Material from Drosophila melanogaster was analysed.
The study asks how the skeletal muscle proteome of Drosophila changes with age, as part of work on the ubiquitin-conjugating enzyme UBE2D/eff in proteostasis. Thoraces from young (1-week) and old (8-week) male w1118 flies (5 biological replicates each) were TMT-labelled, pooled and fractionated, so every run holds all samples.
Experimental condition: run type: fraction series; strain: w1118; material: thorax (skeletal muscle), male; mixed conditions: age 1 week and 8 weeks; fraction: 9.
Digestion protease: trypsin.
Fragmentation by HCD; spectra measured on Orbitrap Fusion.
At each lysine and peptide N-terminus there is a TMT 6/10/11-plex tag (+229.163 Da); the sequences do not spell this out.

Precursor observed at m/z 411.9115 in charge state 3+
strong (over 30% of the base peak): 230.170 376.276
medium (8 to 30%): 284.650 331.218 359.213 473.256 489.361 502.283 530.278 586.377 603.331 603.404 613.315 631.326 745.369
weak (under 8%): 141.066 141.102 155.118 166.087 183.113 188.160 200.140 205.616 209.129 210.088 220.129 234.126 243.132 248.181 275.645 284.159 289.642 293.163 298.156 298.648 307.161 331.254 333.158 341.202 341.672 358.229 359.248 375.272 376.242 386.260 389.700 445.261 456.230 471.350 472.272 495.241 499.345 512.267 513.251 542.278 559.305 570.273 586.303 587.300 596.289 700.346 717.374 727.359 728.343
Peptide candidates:
- ENGTNIK (almost certain, 99%)
Chemical formula: C47[13C]8H94N12[15N]2O17 | Monoisotopic mass: 1232.7130 Da | Intensity explained: 74% | Cleavages seen: 6 of 6 | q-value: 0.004 | Measured neutral mass: 1232.713 Da | Order not shown by the fragments: none
Ions assigned: [(230.170, "cleaved tag"), (331.218, "a1+"), (359.213, "b1+"), (359.248, "y1-NH3+"), (376.276, "y1+"), (445.261, "a2+"), (456.230, "b2-NH3+"), (471.350, "y2-H2O+"), (473.256, "b2+"), (489.361, "y2+"), (502.283, "a3+"), (512.267, "b3-H2O+"), (513.251, "b3-NH3+"), (530.278, "b3+"), (586.377, "y3-NH3+"), (603.331, "a4+"), (603.404, "y3+"), (613.315, "b4-H2O+"), (631.326, "b4+"), (717.374, "a5+"), (727.359, "b5-H2O+"), (728.343, "b5-NH3+"), (745.369, "b5+")]